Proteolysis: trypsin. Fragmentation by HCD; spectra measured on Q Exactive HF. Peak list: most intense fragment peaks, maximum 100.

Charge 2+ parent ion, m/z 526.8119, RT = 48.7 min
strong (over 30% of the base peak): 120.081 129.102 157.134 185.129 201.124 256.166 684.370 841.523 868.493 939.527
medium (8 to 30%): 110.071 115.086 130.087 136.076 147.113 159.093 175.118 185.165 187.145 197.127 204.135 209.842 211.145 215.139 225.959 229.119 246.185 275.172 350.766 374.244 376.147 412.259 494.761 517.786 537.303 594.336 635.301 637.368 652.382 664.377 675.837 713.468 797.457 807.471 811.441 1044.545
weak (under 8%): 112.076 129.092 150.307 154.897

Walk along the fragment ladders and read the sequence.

At charge 2+, a precursor m/z of 526.8119 gives a neutral mass of 1051.609 Da.

y ladder from the C-terminus, baseline water + proton = 19.018:
y1 147.113: +128.095 = K
y2 204.135: +57.022 = G
y3 275.172: +71.037 = A
y4 374.244: +99.072 = V
y5 537.303: +163.059 = Y
y6 684.370: +147.067 = F
y7 797.457: +113.087 = L/I
y8 868.493: +71.036 = A
y9 939.527: +71.034 = A
End of the y ladder to MH+: 113.09 = L/I

From a start of one proton (1.007), the b ions read from the N-terminal end:
b2 185.129: +184.122 = a mass that would fit A + L/I
b3 256.166: +71.037 = A

Spectrum assigned to IAALFYVAGK (calc. 1051.607 Da). The steps do not tell L from I, so the letters chosen there are not shown by the ladders.

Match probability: 99%
What each peak is: 185.129: b2, 157.134: a2, 868.493: y8, 939.527: y9, 120.081: F immonium, 684.370: y6, 129.102: y1-H2O, 256.166: b3, 797.457: y7, 275.172: y3, 147.113: y1, 136.076: Y immonium, 537.303: y5, 374.244: y4, 204.135: y2, 130.087: y1-NH3